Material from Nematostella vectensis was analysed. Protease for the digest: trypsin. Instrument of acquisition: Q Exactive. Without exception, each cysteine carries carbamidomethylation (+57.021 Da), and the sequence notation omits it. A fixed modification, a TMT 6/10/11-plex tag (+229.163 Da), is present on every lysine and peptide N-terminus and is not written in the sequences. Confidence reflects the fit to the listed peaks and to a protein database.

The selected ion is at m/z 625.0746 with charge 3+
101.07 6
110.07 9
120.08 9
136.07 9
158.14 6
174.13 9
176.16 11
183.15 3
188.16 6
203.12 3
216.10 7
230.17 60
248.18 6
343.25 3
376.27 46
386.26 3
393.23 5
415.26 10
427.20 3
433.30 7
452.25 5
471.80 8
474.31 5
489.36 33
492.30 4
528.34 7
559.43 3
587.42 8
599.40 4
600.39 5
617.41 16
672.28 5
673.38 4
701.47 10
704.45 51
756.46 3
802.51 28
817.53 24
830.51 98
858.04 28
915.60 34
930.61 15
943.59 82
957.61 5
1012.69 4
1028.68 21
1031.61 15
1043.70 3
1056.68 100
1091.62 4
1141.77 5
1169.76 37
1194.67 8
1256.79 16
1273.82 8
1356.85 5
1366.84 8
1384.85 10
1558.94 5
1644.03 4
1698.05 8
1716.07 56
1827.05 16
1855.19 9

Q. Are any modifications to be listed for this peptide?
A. Modifications to report: none.

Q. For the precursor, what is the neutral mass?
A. It is 1872.202 Da, since (m/z − 1.00728) × 3 gives that value.

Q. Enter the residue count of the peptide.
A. Its length is 10 residues.

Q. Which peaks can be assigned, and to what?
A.
b_5	1056.68
b_3	830.51
b_4	943.59
tag ion	230.17
y_4	704.45
y_1	376.27
b_6	1169.76
a_4	915.60
y_2	489.36
a_3	802.51
y_5	817.53
a_5	1028.68
b_7	1256.79
y_3	617.41
y_6	930.61
b_8	1384.85
b_2	701.47
b_8-H2O	1366.84
b_1	587.42
internal-SQ	216.10
imm. Q	101.07
y_3-NH3	600.39
a_8	1356.85
a_6	1141.77
y_3-H2O	599.40
y_7	1043.70
a_1	559.43

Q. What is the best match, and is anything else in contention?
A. KNEILLSQLK
Assignment confidence: 99%

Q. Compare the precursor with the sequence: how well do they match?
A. The deviation from the calculated m/z of 625.0745 is +0.2 ppm.